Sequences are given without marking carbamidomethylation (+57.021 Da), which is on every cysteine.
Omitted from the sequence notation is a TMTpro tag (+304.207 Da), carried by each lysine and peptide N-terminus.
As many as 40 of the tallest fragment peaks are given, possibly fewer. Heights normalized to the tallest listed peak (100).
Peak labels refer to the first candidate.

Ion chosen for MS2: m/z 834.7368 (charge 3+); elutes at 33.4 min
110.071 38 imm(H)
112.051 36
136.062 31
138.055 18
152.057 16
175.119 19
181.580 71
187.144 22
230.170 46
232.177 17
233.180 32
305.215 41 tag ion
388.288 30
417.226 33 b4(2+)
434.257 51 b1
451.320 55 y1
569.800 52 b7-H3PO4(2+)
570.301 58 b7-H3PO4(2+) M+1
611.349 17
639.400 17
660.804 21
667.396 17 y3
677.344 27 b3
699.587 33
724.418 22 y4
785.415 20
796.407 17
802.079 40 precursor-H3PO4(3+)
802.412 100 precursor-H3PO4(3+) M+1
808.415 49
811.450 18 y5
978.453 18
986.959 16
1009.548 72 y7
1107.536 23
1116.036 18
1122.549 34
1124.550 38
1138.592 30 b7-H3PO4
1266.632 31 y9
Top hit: EQDRVHS(ph)PCPTSGSEK (high, 99%)
Elemental formula: C88[13C]14H167N26[15N]4O38PS; Matched intensity: 51%; Backbone bonds with an ion: 9 of 15; Species: Homo sapiens; Observed mass: 2501.189 Da

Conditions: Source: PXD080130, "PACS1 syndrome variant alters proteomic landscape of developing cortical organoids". Sample from Homo sapiens. The sample: material: cortical organoids. Protease used: trypsin. Acquisition details: instrument Orbitrap Fusion Lumos, fragmentation HCD.